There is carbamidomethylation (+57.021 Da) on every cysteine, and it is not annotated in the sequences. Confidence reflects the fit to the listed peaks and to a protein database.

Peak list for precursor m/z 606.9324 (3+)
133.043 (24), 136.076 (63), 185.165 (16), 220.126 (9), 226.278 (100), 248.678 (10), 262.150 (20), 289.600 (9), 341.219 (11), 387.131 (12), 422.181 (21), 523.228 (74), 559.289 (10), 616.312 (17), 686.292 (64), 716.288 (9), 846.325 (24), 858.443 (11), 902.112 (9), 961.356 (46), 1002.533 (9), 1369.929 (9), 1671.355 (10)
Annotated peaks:
y2	262.150
y3	422.181
y4	523.228
y5	686.292
y6	846.325
y7	961.356
b3	341.219
b5	559.289
b6	616.312
b8	858.443
a2	185.165
immonium C(cam)	133.043
immonium Y	136.076
Matches:
#1 VLQM[+15.9949]AGIEDCYTCSR - 0.99
PTMs: oxidation on M4
Precursor error: +0.4 ppm
Intensity explained: 68%
Taxon: Chlamydomonas reinhardtii
Precursor neutral mass: 1817.775 Da
Order taken from the database: V1-Q3, M4-A5, I7-E8, S14-R15

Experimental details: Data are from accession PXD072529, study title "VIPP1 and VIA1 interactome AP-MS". Species in the dataset: Synechocystis sp. PCC 6803 and Chlamydomonas reinhardtii. Experimental condition: extract: co-immunoprecipitation eluate, in-gel trypsin digest. Digestion of the proteins employed trypsin. Fragmentation | HCD.